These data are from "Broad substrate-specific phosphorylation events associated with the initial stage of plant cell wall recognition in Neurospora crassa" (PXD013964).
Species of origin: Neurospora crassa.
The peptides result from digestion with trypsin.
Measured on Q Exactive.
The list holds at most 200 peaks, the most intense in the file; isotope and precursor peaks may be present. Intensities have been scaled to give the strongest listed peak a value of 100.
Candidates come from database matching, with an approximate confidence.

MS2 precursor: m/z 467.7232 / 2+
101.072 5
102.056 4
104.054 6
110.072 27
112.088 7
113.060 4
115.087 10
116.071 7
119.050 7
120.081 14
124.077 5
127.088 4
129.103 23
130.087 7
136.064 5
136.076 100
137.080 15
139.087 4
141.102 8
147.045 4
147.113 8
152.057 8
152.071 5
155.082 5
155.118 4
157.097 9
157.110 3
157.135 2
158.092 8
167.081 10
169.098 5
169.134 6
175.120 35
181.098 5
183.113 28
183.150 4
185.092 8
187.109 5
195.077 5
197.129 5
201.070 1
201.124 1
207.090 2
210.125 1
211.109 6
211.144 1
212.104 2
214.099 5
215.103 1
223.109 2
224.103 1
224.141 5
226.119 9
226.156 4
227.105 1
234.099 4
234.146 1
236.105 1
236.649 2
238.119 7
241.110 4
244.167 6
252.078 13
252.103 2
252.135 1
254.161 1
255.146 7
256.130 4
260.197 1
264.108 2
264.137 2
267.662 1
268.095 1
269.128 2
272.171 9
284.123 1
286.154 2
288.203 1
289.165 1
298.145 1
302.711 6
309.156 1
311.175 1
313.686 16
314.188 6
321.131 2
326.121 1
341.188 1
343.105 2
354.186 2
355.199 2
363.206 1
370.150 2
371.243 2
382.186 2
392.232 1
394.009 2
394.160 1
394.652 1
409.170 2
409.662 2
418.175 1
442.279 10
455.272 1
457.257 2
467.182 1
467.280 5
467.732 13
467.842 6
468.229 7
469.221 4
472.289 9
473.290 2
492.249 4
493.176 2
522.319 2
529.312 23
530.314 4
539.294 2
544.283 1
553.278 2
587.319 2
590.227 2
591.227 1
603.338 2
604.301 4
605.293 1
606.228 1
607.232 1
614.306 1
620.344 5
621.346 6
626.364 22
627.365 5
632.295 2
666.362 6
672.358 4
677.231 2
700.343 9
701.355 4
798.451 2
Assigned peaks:
m/z 175.120: y1+ +R
m/z 272.171: y2+ +P
m/z 371.243: y3+ +V
m/z 442.279: y4+ +A
m/z 529.312: y5+ +S
m/z 626.364: y6+ +P
m/z 313.686: y6++
m/z 493.176: b4+
m/z 157.110: y1-H2O+
m/z 158.092: y1-NH3+
m/z 254.161: y2-H2O+
m/z 255.146: y2-NH3+
m/z 211.109: b2-H3PO4+
m/z 238.119: int. PSA-H2O
m/z 256.130: int. PSA
m/z 355.199: int. VPSA
m/z 112.088: imm(R-NH3)
m/z 314.188: y6++ iso1
m/z 530.314: y5+ iso1
m/z 627.365: y6+ iso1
What it could be:
* [+42.0106]-S[+79.9663]VPSAVPR (99%)
Mods: acetylation on the N-terminus and phosphorylation on S1 | Chemical formula: C37H64N11O15P | Calculated monoisotopic mass: 933.4321 Da | Backbone bonds with an ion: 6 of 7 | Taxon: Neurospora crassa | Residues whose order the peaks leave open: S1-V2